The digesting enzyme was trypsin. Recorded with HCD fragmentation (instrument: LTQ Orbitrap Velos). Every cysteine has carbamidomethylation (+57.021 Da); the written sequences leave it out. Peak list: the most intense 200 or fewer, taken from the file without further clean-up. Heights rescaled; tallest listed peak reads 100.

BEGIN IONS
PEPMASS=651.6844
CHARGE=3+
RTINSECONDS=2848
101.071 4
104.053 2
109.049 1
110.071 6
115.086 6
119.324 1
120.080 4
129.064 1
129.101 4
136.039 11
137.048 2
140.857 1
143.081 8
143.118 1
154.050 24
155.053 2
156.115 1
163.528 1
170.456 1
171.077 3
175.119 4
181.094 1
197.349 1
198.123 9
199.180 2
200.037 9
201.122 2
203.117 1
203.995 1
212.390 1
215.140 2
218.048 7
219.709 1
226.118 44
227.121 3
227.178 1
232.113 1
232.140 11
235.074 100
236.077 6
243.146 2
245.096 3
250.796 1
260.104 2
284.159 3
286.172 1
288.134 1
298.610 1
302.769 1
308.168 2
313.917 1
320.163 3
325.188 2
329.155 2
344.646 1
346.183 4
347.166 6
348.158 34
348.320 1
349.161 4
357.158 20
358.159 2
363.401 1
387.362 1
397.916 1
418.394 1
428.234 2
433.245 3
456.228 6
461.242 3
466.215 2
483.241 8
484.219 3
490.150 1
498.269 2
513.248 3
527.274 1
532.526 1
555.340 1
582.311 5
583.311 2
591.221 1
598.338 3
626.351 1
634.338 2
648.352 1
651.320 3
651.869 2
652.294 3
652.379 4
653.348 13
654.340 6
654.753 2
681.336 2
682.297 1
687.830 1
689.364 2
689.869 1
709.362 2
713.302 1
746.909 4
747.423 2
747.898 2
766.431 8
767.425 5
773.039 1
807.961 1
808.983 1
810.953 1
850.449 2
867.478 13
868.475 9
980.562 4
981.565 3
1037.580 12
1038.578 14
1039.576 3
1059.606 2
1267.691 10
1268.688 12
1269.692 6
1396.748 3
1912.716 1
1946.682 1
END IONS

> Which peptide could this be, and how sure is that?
{"SM[Oxidation]ILPQMVGLTIAVHNGR": "confident"}

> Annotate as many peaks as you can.
ion	m/z
Q immonium	101.071
M immonium	104.053
H immonium	110.071
b2-CH4SO	171.077
y1	175.119
int(PQ-CO)	198.123
int(LT)	215.140
int(PQ)	226.118
int(PQ) isotope	227.121
int(QM-CO)	232.113
y2	232.140
b2	235.074
b2 isotope	236.077
int(QM)	260.104
b3-CH4SO	284.159
a3	320.163
y3-NH3	329.155
y3	346.183
b3	348.158
b3 isotope	349.161
int(PQM)	357.158
int(PQM) isotope	358.159
a4	433.245
int(PQMV)	456.228
b4	461.242
y4-NH3	466.215
y4	483.241
int(PQMVG)	513.248
y5	582.311
y5 isotope	583.311
y6	653.348
y14 2+	746.909
y7	766.431
y8-NH3	850.449
y8	867.478
y8 isotope	868.475
y9	980.562
y9 isotope	981.565
y10	1037.580
y10 isotope	1038.578
y10 2nd isotope	1039.576
y12	1267.691
y12 isotope	1268.688
y12 2nd isotope	1269.692

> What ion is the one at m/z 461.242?
m/z: 461.242 | Ion: b4 | Description: the first 4 residues (SMIL), charge 1+

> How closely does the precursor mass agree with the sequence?
Referenced to the computed m/z of 651.6851, the error is -1.1 ppm.

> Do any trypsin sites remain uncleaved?
Zero missed sites.